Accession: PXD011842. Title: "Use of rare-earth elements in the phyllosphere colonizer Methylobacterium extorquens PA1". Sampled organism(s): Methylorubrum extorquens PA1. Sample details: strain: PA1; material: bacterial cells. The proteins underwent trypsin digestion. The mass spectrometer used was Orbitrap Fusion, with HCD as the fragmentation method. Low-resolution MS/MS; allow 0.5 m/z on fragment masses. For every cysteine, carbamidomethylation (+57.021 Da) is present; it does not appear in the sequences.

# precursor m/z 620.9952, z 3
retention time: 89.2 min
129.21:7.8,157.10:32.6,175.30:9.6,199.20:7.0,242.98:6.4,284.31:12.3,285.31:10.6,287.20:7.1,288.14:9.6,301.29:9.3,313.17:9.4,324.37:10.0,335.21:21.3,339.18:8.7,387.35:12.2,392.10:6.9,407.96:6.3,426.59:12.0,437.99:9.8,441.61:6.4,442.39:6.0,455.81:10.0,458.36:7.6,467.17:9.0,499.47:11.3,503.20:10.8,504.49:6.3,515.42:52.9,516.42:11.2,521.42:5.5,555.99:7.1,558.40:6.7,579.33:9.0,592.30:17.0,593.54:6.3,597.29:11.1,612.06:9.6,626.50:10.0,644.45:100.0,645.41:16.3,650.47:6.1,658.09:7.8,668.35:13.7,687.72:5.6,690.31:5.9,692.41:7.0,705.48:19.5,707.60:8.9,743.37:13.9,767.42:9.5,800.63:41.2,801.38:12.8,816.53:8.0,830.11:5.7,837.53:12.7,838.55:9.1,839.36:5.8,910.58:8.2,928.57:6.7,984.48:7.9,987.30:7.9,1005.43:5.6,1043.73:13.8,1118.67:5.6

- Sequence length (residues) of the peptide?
  Length: 17 residues.

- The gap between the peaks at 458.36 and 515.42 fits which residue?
  The interval measures 57.06 and matches glycine (G), residue mass 57.02.

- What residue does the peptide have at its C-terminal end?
  Arginine [R].

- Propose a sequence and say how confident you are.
  1. ALEDYLIDQGVEGAVLR (confidence 0.99)

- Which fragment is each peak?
  157.10 a2+ or y1-H2O+, 175.30 y1+, 288.14 y2+, 387.35 y3+, 455.81 y9-H2O++, 458.36 y4+, 467.17 b8++, 515.42 y5+, 516.42 y5+ isotope, 592.30 b5+, 626.50 y6-H2O+ or y12-H2O++, 644.45 y6+, 645.41 y6+ isotope, 705.48 b6+, 743.37 y7+, 800.63 y8+, 830.11 y15-H2O++, 928.57 y9+, 1043.73 y10+, 1118.67 b10+

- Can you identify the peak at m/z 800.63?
  At m/z 800.63: y8+, corresponding to the last 8 residues (GVEGAVLR), charge 1+.